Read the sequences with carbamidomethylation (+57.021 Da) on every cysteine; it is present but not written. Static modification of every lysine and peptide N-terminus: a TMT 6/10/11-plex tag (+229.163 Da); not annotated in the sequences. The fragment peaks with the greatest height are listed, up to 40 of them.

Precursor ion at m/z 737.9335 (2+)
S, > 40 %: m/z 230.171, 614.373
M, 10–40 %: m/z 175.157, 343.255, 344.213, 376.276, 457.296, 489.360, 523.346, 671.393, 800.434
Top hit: NLVDEWLK (0.99)
Modifications: only the fixed ones
Calculated mass: 1473.8597 Da
Error: -4.9 ppm
Bond coverage: 6 of 7
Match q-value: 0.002
Precursor neutral mass: 1473.852 Da
Ions assigned: 230.171 = cleaved tag; 800.434 = b5+; 376.276 = y1+; 344.213 = b1+; 671.393 = b4+; 457.296 = b2+; 489.360 = y2+

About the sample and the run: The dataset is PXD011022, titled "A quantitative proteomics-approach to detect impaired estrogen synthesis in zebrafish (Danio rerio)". Sample origin: Danio rerio. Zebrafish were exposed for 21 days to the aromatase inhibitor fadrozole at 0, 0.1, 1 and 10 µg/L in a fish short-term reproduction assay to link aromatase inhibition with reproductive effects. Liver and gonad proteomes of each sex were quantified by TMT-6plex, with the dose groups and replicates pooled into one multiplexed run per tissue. Proteins were digested with trypsin. The instrument was Q Exactive.